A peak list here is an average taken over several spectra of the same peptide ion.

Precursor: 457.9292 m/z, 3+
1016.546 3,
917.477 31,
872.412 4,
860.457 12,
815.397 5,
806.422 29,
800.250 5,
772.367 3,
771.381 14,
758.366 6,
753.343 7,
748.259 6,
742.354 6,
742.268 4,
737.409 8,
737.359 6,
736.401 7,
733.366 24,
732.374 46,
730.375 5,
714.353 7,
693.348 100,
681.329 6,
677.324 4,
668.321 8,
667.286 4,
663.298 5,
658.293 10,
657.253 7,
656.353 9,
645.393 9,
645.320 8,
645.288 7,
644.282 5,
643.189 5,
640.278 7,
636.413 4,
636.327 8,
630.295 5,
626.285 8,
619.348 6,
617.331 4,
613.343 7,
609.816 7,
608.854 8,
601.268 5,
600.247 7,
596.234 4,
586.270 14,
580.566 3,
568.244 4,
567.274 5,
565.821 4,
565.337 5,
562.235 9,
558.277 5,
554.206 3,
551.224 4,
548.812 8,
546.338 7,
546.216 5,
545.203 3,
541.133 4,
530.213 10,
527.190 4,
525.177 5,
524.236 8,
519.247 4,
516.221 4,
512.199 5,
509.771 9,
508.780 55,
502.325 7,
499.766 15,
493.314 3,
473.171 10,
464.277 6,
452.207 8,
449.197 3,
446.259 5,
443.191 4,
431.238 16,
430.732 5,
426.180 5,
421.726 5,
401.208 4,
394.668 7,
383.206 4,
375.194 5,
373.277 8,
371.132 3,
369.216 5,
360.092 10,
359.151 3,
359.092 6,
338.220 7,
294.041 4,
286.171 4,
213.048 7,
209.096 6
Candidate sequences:
1) ELIVGKDDEILK (confident)
Modified residues: none
Backbone bonds with an ion: 9 of 11
Order taken from the database: E1-L2
Labelled peaks:
508.780	y9 2+
732.374	y6
917.477	y8
733.366	y6 isotope
499.766	y9-H2O 2+
860.457	y7
373.277	y3
737.409	b7-H2O
502.325	y4
338.220	b3-H2O
714.353	y6-H2O
613.343	b11 2+
430.732	y7 2+
421.726	y7-H2O 2+
369.216	b7-H2O 2+
565.337	y10 2+
617.331	y5
1016.546	y9
359.151	internal-KDD

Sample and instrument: This sample is of Zea mays origin. Fragmentation was done with CID.